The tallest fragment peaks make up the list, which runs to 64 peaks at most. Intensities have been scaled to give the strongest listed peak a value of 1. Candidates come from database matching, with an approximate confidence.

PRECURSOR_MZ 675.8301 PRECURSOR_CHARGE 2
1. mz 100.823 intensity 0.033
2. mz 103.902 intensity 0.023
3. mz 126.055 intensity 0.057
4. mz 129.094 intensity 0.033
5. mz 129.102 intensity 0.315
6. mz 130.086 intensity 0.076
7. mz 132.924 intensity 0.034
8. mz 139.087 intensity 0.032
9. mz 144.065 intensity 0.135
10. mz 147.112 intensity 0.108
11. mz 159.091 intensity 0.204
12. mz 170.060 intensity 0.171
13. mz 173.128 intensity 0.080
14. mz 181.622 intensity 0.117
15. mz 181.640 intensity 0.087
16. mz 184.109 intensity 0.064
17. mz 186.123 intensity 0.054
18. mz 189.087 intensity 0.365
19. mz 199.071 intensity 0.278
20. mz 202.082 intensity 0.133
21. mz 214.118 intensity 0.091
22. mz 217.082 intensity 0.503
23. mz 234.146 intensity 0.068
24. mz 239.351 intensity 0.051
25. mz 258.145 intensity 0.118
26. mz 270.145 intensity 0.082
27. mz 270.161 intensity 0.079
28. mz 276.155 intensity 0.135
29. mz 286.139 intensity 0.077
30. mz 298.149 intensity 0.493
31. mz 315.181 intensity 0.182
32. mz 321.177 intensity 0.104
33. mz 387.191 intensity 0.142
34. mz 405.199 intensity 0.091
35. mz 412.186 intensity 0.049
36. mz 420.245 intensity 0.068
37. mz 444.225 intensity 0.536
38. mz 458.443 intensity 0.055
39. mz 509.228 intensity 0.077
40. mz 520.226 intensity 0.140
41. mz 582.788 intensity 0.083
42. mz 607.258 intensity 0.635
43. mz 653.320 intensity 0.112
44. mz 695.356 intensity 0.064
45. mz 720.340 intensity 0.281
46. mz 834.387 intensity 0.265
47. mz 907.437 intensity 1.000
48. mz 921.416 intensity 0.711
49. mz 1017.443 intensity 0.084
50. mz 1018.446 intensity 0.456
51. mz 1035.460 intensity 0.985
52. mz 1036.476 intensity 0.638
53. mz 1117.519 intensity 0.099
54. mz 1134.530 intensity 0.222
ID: WKEPDSSTVSSK
Match confidence: 0.99
Also possible: none
Modifications: none
Calculated mass: 1349.6463 Da
Mass error: -0.5 ppm
Intensity explained: 32%
Bond coverage: 8 of 11
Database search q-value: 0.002
Annotated peaks:
| m/z | ion |
|---|---|
| 129.102 | y1-18 |
| 130.086 | y1-17 |
| 147.112 | y1 |
| 159.091 | Imm-W |
| 234.146 | y2 |
| 315.181 | b2 |
| 321.177 | y3 |
| 420.245 | y4 |
| 444.225 | b3 |
| 582.788 | y11^2 |
| 695.356 | y7 |
| 907.437 | y9 |
| 1036.476 | y10 |
| 1117.519 | b10 |

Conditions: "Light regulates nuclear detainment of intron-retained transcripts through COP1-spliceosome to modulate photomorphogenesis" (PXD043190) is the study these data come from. Material from Arabidopsis thaliana was analysed. Recorded for this sample: genotype: DCS1 overexpression (YFP tag); treatment: immunoprecipitation bait DCS1 (YFP tag). Digest: trypsin. For these measurements the instrument was Orbitrap Fusion and fragmentation was done by HCD.